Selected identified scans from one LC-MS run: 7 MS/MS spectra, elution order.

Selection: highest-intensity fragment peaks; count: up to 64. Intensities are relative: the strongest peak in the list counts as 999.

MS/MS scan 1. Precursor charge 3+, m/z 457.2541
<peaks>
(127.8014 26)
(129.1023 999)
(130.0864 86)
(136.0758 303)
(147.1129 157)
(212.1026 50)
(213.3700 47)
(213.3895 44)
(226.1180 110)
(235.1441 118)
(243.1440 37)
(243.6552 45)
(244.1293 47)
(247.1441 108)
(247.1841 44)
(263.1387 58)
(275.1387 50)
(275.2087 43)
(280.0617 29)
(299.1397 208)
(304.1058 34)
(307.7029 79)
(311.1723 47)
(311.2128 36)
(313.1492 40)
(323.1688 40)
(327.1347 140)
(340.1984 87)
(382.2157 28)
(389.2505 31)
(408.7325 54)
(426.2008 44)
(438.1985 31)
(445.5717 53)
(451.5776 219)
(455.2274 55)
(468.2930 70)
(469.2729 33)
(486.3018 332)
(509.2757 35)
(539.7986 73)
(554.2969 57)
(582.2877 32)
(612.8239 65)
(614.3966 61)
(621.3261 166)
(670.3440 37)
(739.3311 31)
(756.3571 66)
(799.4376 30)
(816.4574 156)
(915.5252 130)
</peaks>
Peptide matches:
- KYYVSDKPNKK	confident
Elemental formula: C63H100N16O18
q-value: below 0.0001
Fragment ions:
129.1023 y1-H2O+
486.3018 y4+
136.0758 immonium Y
451.5776 p-NH3+++
299.1397 internal YY-CO
621.3261 y10++
147.1129 y1+
816.4574 y7+
327.1347 internal YY
915.5252 y8+
235.1441 y4-NH3++
340.1984 internal KPN
130.0864 y1-NH3+
307.7029 y5++
539.7986 y9++
468.2930 y4-H2O+
756.3571 b6+
614.3966 y5+
263.1387 internal YV
554.2969 b4+
455.2274 b3+
408.7325 y7++
212.1026 internal PN
275.1387 b2-NH3+
244.1293 internal DK
243.6552 y4++
426.2008 internal YYV
275.2087 y2+
243.1440 internal NK
469.2729 y4-NH3+
438.1985 b3-NH3+
389.2505 y3+
739.3311 b6-NH3+
799.4376 y7-NH3+

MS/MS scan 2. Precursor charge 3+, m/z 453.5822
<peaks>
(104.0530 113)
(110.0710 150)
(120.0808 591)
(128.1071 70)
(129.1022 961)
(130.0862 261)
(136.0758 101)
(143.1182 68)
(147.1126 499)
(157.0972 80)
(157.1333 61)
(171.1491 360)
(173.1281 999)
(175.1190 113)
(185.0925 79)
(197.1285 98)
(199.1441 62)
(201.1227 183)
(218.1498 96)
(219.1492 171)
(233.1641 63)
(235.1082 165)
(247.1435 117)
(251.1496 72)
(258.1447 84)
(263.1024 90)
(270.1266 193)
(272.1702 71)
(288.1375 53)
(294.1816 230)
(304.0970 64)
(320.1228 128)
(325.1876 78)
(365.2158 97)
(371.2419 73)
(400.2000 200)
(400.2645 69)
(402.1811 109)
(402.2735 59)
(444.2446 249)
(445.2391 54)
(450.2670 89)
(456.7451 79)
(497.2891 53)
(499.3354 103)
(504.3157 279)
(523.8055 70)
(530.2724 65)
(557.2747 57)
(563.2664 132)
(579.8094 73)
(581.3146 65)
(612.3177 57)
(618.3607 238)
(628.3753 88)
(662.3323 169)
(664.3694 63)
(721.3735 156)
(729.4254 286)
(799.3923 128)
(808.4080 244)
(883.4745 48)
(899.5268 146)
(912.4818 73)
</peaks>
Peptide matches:
- SIVFLHVTGEEK	probable
- SLVFLHVTGEEK	unlikely
Elemental formula: C62H99N15O19
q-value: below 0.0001
Fragment ions under the best match:
173.1281 a2+
129.1022 y1-H2O+
120.0808 immonium F
147.1126 y1+
130.0862 y1-NH3+
400.2000 y7++
201.1227 b2+
662.3323 y6+
110.0710 immonium H
563.2664 y5+
799.3923 y7+
258.1447 y2-H2O+
456.7451 y8++
579.8094 y10++
912.4818 y8+
530.2724 y9++
497.2891 internal VFLH

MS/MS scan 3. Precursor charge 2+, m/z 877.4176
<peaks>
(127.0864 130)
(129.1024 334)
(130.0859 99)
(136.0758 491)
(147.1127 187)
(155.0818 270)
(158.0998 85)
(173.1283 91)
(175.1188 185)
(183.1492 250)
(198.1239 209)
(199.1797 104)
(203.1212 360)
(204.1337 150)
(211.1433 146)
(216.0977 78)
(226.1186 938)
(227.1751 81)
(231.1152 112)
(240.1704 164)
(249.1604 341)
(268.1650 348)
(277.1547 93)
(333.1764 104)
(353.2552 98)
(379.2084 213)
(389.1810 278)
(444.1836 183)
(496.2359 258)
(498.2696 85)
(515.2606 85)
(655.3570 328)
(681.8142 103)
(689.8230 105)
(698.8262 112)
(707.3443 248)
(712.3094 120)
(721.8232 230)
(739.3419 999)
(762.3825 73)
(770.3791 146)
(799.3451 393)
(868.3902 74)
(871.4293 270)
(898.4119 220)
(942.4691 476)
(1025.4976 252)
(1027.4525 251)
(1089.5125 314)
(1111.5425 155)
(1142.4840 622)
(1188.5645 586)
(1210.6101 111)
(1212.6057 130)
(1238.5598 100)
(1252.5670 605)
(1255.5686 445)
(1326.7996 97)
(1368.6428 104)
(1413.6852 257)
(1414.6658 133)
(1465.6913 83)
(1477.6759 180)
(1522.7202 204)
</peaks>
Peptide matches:
- YLPQYM[Oxidation]ATDYIGFR	confident
Elemental formula: C82H116N18O23S
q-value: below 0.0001
Fragment ions:
739.3419 y12++
1252.5670 y10+
1188.5645 y10-CH4SO+
136.0758 immonium Y
942.4691 y8+
249.1604 a2+
655.3570 y5+
1089.5125 y9+
389.1810 internal PQY
871.4293 y7+
1413.6852 y12-CH4SO+
1025.4976 y9-CH4SO+
707.3443 y12-CH4SO++
379.2084 y3+
175.1188 y1+
1477.6759 y12+
770.3791 y6+
681.8142 y11-H2O++
277.1547 b2+
Probable second peptide in the scan: MVGPIIDEVSSEYEGK, 2+, precursor 876.92. Ions: y1+ 147.1127, y2+ 204.1337, b2+ 231.1152, y3+ 333.1764, y4+ 496.2359, y6+ 712.3094, y7+ 799.3451, y8+ 898.4119, y9+ 1027.4525, y10+ 1142.4840, y11+ 1255.5686, y12+ 1368.6428, y14+ 1522.7202

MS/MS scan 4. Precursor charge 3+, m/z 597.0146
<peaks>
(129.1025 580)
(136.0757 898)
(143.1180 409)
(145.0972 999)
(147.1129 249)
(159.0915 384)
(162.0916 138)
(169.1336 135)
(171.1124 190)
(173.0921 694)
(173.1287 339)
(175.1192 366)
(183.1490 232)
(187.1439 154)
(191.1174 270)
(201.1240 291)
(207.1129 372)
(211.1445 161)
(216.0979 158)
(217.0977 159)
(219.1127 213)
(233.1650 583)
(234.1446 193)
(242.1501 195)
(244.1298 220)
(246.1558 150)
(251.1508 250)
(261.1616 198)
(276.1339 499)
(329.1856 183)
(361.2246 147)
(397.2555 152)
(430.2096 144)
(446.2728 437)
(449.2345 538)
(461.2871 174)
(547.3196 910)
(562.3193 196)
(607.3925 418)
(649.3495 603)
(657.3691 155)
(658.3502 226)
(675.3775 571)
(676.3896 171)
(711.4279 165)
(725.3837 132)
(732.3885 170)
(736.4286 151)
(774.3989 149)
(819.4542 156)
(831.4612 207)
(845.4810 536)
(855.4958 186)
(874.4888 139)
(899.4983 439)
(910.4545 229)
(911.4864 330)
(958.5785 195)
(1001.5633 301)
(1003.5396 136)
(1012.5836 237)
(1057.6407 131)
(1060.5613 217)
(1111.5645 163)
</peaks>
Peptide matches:
- FLDDKLVLGLQTSIAR	confident
Elemental formula: C81H137N21O24
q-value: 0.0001
Fragment ions:
547.3196 y5+
233.1650 a2+
675.3775 y6+
845.4810 y8+
446.2728 y4+
175.1192 y1+
1001.5633 b9+
658.3502 y6-NH3+
831.4612 b7+
261.1616 b2+
958.5785 y9+
329.1856 y6-H2O++
732.3885 b6+
657.3691 y6-H2O+
246.1558 y2+
1057.6407 y10+

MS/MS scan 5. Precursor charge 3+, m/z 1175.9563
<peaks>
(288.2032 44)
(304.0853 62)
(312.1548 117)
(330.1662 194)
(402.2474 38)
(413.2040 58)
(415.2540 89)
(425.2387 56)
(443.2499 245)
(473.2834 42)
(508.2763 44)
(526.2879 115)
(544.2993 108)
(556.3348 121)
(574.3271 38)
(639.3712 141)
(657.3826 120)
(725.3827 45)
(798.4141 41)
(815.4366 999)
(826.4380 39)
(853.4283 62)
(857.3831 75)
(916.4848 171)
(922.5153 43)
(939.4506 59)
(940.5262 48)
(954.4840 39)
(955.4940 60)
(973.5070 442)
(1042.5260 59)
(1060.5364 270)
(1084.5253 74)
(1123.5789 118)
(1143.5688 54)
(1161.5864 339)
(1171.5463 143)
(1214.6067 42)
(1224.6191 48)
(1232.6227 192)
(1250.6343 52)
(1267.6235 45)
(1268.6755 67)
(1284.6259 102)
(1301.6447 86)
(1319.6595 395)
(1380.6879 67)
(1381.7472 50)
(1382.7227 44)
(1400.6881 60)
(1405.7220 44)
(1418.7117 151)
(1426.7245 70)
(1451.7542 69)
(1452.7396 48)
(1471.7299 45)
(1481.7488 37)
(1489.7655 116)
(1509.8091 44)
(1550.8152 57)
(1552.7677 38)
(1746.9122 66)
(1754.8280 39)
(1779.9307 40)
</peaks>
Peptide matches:
- LSEIITPSVEQALQGNVSGLAVSATSGTPGSTANIR	confident
Elemental formula: C149H253N43O55
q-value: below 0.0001
Fragment ions:
815.4366 y8+
973.5070 y10+
1319.6595 y14+
1161.5864 y12+
1060.5364 y11+
443.2499 b4+
330.1662 b3+
1232.6227 y13+
916.4848 y9+
1418.7117 y15+
639.3712 b6-H2O+
556.3348 b5+
657.3826 b6+
312.1548 b3-H2O+
1489.7655 y16+
415.2540 a4+
1301.6447 y14-H2O+
1426.7245 y30-NH3++
1268.6755 b12+
1746.9122 y19+
955.4940 y10-H2O+
1042.5260 y11-H2O+
413.2040 internal PSVE
425.2387 b4-H2O+
1143.5688 y12-H2O+
1381.7472 b13+
1509.8091 b14+
288.2032 y2+
1214.6067 y13-H2O+
473.2834 y4+
798.4141 y8-NH3+
574.3271 y5+
402.2474 y3+

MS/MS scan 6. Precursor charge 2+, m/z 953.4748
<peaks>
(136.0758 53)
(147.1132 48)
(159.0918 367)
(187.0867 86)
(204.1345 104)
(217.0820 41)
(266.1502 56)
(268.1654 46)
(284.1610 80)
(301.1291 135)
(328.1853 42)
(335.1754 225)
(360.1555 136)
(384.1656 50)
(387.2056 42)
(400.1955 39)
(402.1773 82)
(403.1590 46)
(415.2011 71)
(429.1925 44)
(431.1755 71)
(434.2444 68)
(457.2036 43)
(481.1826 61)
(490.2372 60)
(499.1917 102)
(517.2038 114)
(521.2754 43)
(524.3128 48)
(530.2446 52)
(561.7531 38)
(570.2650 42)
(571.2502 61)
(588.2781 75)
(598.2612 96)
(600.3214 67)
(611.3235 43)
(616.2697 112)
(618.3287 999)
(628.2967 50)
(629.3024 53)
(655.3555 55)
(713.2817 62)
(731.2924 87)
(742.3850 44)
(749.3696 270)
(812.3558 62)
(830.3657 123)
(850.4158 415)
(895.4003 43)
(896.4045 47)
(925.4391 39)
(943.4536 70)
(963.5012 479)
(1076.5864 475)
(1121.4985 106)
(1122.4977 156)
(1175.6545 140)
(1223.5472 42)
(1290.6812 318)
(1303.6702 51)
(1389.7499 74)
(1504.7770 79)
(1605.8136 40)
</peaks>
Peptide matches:
- GGWTDVDVIITMPSVMGK	confident
Elemental formula: C84H136N20O26S2
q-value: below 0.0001
Fragment ions:
618.3287 y6+
963.5012 y9+
1076.5864 y10+
850.4158 y8+
159.0918 immonium W
1290.6812 y12+
749.3696 y7+
335.1754 y3+
1175.6545 y11+
301.1291 b3+
830.3657 b8+
517.2038 b5+
616.2697 b6+
204.1345 y2+
499.1917 b5-H2O+
598.2612 b6-H2O+
402.1773 b4+
284.1610 internal PSV
1504.7770 y14+
588.2781 a6+
1389.7499 y13+
431.1755 internal TDVD
415.2011 internal MPSV
943.4536 b9+
434.2444 y4+
600.3214 y6-H2O+
812.3558 b8-H2O+
266.1502 internal PSV-H2O
384.1656 b4-H2O+
147.1132 y1+
403.1590 internal WTD
521.2754 y5+
328.1853 internal DVI
217.0820 internal TD
1605.8136 y15+
925.4391 b9-H2O+

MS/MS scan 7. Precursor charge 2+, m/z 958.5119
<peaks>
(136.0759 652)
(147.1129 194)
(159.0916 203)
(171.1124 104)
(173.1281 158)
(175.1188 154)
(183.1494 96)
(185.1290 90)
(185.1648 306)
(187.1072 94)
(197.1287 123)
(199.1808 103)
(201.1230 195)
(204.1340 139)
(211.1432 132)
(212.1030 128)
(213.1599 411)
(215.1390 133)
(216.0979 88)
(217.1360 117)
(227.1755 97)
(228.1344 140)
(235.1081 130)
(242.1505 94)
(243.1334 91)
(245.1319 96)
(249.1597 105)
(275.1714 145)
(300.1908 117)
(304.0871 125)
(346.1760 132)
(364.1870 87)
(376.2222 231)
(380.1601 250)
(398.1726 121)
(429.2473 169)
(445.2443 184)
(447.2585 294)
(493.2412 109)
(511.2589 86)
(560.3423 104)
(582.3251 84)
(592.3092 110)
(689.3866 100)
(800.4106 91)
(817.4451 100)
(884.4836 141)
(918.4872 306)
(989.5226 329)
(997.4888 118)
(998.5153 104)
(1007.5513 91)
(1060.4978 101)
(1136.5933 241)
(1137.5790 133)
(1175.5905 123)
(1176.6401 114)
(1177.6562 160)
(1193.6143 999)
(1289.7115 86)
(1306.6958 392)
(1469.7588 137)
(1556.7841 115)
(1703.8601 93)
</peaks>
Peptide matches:
- LVFSYIGFATQEIATAGK	confident
Elemental formula: C90H138N20O26
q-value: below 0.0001
Fragment ions:
1193.6143 y12+
136.0759 immonium Y
213.1599 b2+
1306.6958 y13+
989.5226 y10+
918.4872 y9+
185.1648 a2+
447.2585 b4+
380.1601 internal FSY-H2O
1136.5933 y11+
376.2222 y4+
147.1129 y1+
429.2473 b4-H2O+
275.1714 y3+
204.1340 y2+
1469.7588 b13+
215.1390 internal EI-CO
346.1760 internal SYI-H2O
235.1081 internal FS
1175.5905 y12-H2O+
398.1726 internal FSY
1556.7841 y15+
592.3092 b5-H2O+
171.1124 internal IG
560.3423 y6+
689.3866 y7+
817.4451 y8+
187.1072 y2-NH3+
1703.8601 y16+
243.1334 internal EI
800.4106 y8-NH3+
185.1290 internal IA
364.1870 internal SYI

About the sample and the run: Organism(s): Maribacter sp. MAR_2009_72. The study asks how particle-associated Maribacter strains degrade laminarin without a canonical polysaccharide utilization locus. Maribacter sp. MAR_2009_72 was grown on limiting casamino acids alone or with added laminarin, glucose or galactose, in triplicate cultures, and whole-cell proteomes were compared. Sample conditions: strain: MAR_2009_72 (DSM 29384); material: cells; medium: HaHa_100V with 0.3 g/L casamino acids; treatment: galactose; dose: 2 g/L; time: harvest at OD600 0.25. Digestion enzyme: trypsin. Fragmentation: HCD; instrument: Q Exactive HF.